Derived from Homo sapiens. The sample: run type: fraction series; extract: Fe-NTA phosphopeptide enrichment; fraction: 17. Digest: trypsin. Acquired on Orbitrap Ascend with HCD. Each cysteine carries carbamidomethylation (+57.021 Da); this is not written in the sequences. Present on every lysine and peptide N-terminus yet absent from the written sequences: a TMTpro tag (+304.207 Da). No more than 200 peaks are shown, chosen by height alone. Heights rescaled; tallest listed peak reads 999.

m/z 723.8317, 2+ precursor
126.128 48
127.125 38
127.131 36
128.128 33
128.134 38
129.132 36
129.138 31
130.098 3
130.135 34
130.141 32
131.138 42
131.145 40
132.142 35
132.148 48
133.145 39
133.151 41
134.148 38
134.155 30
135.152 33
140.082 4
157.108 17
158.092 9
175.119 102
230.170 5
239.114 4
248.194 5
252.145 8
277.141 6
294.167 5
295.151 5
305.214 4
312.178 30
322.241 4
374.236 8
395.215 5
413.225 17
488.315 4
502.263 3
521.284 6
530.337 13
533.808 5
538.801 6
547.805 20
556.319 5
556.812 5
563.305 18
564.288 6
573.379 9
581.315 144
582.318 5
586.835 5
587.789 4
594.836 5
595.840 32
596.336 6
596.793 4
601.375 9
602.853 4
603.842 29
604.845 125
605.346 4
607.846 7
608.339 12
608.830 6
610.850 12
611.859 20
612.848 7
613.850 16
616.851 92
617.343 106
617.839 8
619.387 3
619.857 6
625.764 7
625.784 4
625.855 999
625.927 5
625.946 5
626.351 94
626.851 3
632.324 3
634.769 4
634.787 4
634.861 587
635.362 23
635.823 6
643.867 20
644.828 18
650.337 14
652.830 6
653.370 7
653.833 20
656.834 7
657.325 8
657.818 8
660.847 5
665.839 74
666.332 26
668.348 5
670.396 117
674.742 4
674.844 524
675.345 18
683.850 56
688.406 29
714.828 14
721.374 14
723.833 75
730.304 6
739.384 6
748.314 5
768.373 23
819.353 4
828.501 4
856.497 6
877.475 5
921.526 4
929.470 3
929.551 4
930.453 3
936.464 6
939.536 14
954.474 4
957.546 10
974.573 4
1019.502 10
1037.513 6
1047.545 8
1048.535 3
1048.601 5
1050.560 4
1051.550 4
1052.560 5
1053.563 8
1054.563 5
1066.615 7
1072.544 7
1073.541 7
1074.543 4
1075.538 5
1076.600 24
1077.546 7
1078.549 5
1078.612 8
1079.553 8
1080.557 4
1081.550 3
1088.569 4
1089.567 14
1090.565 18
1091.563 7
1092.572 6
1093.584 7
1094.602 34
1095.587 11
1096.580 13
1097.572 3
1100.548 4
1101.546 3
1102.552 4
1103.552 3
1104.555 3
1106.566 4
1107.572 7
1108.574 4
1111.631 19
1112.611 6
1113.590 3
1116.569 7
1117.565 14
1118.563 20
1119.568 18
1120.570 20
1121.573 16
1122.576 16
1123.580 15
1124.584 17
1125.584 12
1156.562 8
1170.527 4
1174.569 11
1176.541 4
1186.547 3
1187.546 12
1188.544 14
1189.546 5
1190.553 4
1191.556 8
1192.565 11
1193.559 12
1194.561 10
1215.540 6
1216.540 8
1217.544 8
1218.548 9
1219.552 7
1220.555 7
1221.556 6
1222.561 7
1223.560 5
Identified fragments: [(175.12, "y1"), (312.18, "y2"), (413.23, "y3"), (581.32, "y5"), (748.31, "y6"), (819.35, "y7"), (157.11, "y1-H2O"), (158.09, "y1-NH3"), (294.17, "y2-H2O"), (295.15, "y2-NH3"), (395.22, "y3-H2O"), (563.31, "y5-H2O"), (564.29, "y5-NH3"), (650.34, "y6-H3PO4"), (730.30, "y6-H2O"), (721.37, "y7-H3PO4"), (877.48, "y8-H3PO4"), (530.34, "b2-H3PO4"), (601.38, "b3-H3PO4"), (768.37, "b4-H3PO4"), (936.46, "b6-H3PO4"), (1037.51, "b7-H3PO4"), (1174.57, "b8-H3PO4"), (587.79, "b8-H3PO4^2"), (674.84, "parent-H3PO4^2"), (714.83, "parent-H2O^2"), (723.83, "parent^2"), (305.21, "tag ion"), (126.13, "tag reporter"), (127.13, "tag reporter"), (127.13, "tag reporter"), (128.13, "tag reporter"), (128.13, "tag reporter"), (129.13, "tag reporter"), (129.14, "tag reporter"), (130.14, "tag reporter"), (130.14, "tag reporter"), (131.14, "tag reporter"), (131.15, "tag reporter"), (132.14, "tag reporter"), (132.15, "tag reporter"), (133.15, "tag reporter"), (133.15, "tag reporter"), (134.15, "tag reporter"), (134.16, "tag reporter"), (135.15, "tag reporter"), (582.32, "y5 13C"), (675.35, "parent-H3PO4^2 13C")]
Call: S(+79.97)RAS(+79.97)PATHR
Probability: 99%
Formula: C47[13C]7H94N18[15N]2O22P2
Calculated mass: 1445.6502 Da
Error: -1.0 ppm
Bonds covered: 6 of 8
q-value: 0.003
Organism: Homo sapiens
Order not shown by the fragments: S1-R2, P5-A6